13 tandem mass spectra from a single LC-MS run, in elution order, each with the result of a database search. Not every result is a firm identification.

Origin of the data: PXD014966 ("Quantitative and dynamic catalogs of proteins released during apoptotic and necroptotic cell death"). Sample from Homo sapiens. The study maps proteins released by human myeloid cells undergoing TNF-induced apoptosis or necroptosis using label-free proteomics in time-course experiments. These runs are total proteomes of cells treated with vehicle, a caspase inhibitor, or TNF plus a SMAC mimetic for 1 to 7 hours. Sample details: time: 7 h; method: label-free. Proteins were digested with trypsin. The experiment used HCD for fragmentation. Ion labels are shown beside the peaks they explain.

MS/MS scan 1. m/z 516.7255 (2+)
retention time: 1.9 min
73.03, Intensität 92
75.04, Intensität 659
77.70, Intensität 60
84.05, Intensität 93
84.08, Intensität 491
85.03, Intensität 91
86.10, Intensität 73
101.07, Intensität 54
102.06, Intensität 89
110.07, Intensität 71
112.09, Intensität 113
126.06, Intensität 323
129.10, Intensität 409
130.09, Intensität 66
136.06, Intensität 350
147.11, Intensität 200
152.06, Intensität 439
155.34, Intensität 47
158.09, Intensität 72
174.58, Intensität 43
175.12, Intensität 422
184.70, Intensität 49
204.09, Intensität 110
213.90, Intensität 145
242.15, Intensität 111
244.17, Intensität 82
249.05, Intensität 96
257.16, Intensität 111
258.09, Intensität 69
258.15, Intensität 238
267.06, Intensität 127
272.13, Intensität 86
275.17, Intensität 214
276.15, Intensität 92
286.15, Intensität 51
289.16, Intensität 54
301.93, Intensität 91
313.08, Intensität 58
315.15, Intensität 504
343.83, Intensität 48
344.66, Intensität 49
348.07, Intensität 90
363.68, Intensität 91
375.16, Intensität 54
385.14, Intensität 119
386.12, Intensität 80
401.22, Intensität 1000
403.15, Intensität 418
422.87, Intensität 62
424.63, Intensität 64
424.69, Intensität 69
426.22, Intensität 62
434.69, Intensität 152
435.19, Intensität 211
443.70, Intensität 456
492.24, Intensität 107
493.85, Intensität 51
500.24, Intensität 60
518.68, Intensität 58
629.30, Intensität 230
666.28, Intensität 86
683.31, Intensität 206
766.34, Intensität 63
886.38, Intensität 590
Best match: no peptide assigned

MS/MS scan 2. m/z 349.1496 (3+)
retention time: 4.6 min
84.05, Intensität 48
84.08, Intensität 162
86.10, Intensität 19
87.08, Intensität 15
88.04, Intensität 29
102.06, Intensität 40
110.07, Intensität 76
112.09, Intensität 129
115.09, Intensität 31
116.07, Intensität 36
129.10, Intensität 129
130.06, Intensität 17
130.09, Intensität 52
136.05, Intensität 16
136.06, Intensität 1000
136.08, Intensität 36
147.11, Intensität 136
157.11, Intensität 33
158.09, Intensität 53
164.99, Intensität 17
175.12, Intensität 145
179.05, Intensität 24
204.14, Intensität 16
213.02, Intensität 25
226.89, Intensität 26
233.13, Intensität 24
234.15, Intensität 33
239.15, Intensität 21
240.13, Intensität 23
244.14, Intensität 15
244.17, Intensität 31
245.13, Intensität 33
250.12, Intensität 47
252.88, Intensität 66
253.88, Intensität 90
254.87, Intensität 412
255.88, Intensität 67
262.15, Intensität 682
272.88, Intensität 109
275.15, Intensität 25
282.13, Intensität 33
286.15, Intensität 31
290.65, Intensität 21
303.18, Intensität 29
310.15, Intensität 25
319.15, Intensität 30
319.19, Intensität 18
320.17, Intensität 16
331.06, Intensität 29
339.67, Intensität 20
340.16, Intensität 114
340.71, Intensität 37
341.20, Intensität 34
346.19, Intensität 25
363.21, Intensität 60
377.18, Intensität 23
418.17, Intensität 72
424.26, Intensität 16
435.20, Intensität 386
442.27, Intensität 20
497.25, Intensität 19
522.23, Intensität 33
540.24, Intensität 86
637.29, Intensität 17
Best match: none found

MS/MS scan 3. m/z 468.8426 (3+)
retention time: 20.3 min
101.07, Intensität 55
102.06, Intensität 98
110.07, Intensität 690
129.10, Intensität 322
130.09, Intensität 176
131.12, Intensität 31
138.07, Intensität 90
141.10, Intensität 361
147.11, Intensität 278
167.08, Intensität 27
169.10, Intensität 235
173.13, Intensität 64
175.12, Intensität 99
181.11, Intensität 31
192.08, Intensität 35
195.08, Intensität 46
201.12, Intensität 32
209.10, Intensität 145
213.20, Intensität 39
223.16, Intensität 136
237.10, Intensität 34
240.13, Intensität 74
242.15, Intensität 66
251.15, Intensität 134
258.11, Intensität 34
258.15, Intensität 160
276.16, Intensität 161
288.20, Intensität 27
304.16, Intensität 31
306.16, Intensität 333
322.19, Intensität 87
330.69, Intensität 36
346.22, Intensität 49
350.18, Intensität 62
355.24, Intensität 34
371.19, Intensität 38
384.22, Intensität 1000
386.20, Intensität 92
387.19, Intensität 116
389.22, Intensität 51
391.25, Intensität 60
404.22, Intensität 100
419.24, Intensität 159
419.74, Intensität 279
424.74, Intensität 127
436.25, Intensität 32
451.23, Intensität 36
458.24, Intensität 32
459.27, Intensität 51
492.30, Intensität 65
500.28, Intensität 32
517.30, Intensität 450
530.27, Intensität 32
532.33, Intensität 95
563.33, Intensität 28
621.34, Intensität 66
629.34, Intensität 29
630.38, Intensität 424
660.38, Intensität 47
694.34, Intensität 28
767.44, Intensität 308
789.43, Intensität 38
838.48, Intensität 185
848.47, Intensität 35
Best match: no peptide assigned

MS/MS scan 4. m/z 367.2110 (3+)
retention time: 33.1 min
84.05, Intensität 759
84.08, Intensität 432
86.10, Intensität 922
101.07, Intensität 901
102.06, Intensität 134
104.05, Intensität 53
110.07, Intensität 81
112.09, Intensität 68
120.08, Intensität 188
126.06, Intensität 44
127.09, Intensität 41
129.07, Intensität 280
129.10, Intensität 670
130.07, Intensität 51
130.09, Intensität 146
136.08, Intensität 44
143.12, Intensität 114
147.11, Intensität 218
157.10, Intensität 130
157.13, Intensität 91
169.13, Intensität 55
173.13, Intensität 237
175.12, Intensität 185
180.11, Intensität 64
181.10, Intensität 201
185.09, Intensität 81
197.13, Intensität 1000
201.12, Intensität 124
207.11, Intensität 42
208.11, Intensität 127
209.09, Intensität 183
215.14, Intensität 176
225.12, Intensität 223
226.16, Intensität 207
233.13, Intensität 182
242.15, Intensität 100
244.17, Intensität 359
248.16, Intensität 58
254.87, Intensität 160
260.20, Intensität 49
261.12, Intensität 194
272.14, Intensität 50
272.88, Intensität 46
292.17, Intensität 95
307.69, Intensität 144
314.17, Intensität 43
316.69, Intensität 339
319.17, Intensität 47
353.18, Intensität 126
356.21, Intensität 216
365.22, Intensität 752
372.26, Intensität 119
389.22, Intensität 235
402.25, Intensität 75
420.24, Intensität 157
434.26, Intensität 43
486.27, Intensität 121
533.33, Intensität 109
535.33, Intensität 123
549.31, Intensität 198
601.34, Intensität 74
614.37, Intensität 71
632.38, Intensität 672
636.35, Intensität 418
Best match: no peptide assigned

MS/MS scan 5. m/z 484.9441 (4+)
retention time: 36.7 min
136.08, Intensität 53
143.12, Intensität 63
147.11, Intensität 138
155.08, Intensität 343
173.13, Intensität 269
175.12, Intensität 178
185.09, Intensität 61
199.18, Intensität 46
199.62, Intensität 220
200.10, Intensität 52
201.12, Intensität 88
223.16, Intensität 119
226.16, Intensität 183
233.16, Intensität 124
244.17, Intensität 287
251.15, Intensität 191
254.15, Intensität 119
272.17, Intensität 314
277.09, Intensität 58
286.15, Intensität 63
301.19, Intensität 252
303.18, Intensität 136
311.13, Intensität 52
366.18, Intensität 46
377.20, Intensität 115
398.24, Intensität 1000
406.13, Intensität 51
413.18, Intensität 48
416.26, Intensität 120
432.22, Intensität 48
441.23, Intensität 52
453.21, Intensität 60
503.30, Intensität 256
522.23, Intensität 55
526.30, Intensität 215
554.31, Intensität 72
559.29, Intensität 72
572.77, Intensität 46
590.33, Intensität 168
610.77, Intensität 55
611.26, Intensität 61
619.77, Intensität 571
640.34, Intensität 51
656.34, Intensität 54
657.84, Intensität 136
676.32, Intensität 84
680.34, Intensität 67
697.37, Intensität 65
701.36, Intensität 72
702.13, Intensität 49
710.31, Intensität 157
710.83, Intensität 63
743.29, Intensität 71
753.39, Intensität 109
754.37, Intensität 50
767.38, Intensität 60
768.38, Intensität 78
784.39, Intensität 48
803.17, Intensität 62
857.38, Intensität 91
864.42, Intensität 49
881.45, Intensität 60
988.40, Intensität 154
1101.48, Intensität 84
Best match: no reliable match

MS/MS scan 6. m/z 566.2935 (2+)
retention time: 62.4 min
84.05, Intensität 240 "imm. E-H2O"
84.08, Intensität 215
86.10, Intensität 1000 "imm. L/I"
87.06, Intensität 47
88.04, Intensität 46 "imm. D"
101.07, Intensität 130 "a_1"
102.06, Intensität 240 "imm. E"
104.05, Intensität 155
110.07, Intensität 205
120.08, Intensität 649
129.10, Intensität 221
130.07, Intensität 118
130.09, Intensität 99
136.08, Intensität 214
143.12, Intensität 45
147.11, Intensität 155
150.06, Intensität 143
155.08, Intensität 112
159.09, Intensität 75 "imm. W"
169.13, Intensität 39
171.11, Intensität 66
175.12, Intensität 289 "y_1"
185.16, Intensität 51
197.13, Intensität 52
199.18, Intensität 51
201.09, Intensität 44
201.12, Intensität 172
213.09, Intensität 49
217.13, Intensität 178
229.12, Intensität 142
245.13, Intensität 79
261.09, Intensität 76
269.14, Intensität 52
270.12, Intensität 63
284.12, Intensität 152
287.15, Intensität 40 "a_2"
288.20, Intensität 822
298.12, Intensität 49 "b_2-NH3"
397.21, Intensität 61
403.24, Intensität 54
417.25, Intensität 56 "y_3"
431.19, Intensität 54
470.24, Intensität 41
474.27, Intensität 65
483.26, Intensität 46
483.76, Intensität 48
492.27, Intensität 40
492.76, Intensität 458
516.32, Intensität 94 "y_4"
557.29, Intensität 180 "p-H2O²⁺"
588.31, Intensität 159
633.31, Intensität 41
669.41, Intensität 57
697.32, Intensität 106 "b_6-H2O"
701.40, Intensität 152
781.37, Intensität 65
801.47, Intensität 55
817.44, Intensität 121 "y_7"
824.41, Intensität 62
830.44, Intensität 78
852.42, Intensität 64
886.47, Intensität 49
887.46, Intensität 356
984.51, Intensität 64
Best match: QWDSVVLER 0.60

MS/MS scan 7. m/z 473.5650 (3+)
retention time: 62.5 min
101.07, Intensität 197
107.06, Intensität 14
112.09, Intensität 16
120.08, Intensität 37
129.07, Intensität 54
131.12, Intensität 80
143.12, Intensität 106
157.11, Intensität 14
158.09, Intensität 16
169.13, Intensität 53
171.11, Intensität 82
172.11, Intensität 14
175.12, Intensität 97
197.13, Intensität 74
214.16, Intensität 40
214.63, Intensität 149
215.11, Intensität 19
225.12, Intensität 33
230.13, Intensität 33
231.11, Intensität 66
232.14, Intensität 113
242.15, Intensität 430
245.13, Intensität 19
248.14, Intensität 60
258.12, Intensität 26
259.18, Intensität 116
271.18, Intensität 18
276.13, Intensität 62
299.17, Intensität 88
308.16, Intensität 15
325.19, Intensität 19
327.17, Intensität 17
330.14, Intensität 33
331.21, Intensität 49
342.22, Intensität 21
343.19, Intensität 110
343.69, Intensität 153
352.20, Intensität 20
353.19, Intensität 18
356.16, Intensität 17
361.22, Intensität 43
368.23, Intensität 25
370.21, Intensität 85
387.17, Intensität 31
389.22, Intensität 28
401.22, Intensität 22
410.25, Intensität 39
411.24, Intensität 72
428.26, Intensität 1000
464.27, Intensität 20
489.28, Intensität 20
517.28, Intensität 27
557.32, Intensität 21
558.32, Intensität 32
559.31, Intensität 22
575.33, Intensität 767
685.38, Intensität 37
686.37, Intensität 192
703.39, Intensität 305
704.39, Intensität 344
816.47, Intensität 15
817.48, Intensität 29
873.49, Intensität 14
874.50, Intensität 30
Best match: none found

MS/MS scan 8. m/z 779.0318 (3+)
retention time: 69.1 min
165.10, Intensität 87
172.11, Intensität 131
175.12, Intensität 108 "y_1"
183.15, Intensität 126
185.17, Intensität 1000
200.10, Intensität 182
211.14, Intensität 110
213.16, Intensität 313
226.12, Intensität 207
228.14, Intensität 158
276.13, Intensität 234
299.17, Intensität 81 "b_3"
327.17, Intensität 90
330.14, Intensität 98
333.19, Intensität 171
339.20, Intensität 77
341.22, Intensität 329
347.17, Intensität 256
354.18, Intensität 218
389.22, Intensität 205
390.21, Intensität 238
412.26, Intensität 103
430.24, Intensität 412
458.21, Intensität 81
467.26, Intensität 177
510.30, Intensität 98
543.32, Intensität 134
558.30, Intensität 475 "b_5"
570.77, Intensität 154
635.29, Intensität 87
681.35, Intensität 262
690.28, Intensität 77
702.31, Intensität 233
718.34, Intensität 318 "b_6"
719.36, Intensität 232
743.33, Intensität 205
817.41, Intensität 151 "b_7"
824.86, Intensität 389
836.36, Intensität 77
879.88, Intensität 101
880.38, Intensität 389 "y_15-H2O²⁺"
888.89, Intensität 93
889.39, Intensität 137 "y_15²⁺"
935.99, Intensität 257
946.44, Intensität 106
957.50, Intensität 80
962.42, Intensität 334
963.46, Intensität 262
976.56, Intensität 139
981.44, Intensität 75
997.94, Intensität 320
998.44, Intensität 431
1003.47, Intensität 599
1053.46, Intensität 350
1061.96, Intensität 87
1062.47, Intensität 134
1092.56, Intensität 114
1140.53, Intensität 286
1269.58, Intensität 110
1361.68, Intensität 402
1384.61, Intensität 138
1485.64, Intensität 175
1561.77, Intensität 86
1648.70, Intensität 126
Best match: GLQMKC(cam)VFC(cam)HKTGATSGC(cam)HR 0.35

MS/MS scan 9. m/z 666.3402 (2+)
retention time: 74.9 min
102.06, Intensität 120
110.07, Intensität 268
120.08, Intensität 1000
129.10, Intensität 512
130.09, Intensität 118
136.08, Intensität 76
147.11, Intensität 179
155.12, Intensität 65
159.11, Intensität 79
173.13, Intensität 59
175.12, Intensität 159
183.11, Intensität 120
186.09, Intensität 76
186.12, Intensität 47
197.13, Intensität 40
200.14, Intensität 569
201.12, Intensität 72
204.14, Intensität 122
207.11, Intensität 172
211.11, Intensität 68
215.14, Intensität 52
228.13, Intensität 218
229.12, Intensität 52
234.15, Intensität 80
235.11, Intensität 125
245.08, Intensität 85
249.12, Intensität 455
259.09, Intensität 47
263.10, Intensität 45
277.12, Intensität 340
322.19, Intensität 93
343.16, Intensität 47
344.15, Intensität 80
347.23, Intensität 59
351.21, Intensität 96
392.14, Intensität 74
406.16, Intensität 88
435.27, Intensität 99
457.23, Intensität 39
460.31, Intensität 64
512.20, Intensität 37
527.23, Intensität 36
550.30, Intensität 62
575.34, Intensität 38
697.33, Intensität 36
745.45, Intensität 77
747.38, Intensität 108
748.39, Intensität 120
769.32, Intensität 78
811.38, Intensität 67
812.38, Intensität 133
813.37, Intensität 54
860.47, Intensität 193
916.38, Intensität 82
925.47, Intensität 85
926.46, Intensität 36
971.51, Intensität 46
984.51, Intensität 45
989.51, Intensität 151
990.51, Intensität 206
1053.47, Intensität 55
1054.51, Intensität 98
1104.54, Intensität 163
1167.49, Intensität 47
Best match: unidentified
Part of the spectrum fits: FEELNM(ox)DLFR, 2+, precursor 665.31. Ions: 175.12 is y_1, 277.12 is b_2, 322.19 is y_2, 406.16 is b_3, 435.27 is y_3, 550.30 is y_4, 697.33 is y_5, 811.38 is y_6

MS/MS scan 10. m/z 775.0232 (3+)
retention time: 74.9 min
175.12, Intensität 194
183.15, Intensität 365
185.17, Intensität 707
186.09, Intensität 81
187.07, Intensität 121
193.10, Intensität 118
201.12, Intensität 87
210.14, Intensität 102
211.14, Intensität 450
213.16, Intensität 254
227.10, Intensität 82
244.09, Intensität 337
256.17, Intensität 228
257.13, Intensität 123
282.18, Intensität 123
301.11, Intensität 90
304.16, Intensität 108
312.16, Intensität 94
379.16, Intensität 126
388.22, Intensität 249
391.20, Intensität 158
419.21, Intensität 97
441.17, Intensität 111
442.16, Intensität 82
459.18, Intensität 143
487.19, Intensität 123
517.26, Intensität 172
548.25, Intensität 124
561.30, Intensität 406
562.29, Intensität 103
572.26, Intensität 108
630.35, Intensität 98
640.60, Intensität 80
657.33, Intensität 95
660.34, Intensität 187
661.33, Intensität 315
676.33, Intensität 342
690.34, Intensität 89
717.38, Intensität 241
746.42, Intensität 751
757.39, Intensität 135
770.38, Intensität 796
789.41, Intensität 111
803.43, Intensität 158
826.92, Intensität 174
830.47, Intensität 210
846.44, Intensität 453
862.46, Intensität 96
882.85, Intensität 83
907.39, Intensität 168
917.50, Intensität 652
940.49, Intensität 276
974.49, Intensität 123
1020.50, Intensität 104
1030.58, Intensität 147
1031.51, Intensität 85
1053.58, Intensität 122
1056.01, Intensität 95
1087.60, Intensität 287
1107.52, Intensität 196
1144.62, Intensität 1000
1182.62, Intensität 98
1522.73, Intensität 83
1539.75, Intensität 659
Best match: no peptide assigned
Part of the spectrum fits: DAGYGGLSLSIEGPSK, 2+, precursor 775.89. Ions: 187.07 is b_2, 244.09 is b_3, 388.22 is y_4, 517.26 is y_5, 630.35 is y_6, 717.38 is y_7, 830.47 is y_8, 917.50 is y_9, 1030.58 is y_10, 1087.60 is y_11, 1144.62 is y_12

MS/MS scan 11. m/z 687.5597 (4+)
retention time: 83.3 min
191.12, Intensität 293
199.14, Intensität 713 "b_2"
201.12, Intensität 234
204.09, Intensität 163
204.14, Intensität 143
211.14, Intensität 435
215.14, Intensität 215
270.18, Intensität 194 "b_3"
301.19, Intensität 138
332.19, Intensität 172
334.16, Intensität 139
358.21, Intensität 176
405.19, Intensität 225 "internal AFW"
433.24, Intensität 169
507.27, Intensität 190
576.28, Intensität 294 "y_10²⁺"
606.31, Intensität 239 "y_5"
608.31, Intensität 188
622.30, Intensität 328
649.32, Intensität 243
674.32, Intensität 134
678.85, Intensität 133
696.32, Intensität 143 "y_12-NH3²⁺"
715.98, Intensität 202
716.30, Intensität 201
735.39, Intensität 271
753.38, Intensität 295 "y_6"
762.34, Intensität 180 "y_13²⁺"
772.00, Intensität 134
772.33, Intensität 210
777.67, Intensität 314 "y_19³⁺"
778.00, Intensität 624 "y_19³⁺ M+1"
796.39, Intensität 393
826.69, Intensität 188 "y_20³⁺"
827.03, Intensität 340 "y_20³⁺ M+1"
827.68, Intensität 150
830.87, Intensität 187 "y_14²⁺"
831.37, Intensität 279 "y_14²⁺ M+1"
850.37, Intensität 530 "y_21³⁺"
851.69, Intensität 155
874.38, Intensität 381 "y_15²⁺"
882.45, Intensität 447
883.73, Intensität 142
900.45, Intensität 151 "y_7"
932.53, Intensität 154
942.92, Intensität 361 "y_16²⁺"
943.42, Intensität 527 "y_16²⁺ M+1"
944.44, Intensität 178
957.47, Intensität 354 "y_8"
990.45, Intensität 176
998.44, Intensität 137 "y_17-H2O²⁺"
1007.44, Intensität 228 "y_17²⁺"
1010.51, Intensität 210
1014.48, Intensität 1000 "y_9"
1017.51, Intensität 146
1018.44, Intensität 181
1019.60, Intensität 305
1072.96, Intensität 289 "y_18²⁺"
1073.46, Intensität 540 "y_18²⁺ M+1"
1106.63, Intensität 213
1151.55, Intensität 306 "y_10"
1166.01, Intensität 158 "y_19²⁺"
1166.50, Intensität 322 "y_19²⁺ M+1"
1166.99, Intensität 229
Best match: VVAFWMEHSHDQEHGGFFTC(cam)LGR 0.99
PTMs: carbamidomethylation on C20; Formula: C123H171N35O34S2; Calculated monoisotopic mass: 2746.2169 Da; Stretches of unproven order: D11-E13, T19-R23

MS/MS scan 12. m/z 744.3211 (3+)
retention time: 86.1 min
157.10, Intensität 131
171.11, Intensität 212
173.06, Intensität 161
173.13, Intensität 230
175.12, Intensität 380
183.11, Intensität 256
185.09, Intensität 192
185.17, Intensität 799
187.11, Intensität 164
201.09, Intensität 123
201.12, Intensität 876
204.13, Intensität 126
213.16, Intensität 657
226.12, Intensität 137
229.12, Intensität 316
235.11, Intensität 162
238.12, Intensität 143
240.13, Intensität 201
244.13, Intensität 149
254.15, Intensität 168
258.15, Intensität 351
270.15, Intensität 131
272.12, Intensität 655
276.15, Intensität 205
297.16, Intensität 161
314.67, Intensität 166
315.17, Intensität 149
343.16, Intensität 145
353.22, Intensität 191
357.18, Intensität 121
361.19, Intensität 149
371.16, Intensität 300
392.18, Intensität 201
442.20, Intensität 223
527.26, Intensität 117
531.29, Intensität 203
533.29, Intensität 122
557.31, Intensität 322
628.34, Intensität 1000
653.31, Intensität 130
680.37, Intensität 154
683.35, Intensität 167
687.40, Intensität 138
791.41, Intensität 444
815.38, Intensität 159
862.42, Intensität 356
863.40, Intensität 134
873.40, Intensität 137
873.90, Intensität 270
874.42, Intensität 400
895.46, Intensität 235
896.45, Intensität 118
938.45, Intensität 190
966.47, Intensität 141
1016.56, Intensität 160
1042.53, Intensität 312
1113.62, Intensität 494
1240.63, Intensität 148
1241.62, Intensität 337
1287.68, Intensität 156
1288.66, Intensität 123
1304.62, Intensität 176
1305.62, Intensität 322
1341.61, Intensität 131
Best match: no reliable match

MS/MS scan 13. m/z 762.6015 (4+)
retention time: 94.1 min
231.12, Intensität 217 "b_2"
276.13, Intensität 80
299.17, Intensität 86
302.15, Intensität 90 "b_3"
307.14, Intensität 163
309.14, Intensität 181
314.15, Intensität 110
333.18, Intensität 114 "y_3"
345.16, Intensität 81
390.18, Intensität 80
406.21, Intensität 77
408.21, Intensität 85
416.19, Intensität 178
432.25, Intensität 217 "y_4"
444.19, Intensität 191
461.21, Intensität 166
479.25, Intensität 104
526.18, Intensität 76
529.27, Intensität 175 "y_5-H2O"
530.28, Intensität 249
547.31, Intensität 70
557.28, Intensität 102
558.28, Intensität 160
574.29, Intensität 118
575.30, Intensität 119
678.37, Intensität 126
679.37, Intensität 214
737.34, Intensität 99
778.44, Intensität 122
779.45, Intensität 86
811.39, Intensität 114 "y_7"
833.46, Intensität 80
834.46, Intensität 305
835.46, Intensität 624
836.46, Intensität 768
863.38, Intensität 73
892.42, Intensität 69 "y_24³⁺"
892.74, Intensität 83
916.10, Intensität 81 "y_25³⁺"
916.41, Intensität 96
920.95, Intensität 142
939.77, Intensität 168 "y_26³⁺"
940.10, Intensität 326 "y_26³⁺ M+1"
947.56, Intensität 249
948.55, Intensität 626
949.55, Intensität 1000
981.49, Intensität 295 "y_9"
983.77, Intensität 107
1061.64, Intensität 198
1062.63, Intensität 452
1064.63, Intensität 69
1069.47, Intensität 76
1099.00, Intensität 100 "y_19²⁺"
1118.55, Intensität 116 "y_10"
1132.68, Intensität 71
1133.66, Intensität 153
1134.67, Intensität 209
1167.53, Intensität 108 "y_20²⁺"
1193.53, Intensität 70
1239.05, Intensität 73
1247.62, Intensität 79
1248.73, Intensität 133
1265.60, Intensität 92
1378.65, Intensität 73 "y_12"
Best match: VMAAAQAAHADDFIQEMEHGIYTDVGEK 0.90
PTMs: none; Formula: C131H199N35O45S2; Calculated monoisotopic mass: 3046.3801 Da; Stretches of unproven order: V1-M2, A5-A8, A10-E16, M17-E18, G20-I21, Y22-D24, G26-K28